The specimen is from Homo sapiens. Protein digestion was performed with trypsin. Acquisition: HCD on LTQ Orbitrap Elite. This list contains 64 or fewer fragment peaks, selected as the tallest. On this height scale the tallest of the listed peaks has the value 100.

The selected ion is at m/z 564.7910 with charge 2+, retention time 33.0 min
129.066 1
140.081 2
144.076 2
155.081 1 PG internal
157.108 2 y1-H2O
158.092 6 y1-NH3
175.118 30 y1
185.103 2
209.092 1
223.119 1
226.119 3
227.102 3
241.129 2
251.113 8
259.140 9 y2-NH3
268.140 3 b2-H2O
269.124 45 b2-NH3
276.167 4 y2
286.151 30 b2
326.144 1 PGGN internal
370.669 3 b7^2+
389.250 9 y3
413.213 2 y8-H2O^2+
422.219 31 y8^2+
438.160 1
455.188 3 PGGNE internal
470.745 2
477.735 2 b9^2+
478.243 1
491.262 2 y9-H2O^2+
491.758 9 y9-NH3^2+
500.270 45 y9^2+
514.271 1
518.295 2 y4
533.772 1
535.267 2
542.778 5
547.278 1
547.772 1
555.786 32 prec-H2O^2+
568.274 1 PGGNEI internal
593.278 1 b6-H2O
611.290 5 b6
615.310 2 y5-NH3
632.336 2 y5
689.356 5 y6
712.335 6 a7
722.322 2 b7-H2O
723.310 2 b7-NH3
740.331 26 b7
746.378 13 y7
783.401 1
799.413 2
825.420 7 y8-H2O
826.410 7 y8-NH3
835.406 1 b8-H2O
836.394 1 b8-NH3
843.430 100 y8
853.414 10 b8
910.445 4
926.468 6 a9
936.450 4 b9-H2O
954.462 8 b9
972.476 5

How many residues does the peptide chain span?
Residue count: 10.

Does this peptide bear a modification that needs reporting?
No, none to report.

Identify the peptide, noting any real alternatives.
ERPGGNEITR (confident, 99%)

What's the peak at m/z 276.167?
m/z: 276.167 | Ion: y2 | Description: the last 2 residues (TR), charge 1+

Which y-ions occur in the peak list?
y1, y2, y3, y4, y5, y6, y7, y8 and y9.